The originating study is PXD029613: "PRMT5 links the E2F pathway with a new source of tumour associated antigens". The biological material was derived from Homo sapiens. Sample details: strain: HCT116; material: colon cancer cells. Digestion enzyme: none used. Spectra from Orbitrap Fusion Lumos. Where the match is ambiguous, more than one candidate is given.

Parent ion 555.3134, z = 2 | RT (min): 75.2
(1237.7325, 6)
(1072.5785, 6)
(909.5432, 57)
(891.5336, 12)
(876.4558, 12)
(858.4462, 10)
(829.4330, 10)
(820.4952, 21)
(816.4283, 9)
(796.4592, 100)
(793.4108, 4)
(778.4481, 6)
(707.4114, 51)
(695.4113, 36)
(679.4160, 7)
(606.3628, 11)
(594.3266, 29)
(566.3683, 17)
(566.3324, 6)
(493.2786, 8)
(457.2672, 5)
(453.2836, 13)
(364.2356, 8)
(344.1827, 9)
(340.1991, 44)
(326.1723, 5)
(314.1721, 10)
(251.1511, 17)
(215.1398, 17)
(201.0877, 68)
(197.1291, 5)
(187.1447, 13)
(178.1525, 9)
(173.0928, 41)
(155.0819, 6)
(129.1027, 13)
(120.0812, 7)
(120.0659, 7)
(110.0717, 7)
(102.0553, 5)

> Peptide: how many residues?
Residue count: 10.

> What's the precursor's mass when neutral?
Result 1108.612 Da; calc: (m/z − 1.00728) × 2.

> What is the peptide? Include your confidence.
{"AEITELIHIA": 0.99}

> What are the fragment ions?
- 796.4592: y7
- 201.0877: b2
- 909.5432: y8
- 340.1991: y3
- 173.0928: a2
- 695.4113: y6
- 566.3683: y5
- 251.1511: internal IH
- 215.1398: internal IT
- 187.1447: internal IT-CO
- 453.2836: y4
- 891.5336: y8-H2O
- 314.1721: b3
- 344.1827: internal EIT
- 493.2786: internal ELIH
- 364.2356: internal LIH
- 110.0717: immonium H
- 778.4481: y7-H2O
- 457.2672: internal ITEL
- 102.0553: immonium E
- 326.1723: internal EIT-H2O
- 197.1291: internal IT-H2O

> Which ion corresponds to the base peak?
m/z 796.4592 is y7: the last 7 residues (TELIHIA), charge 1+.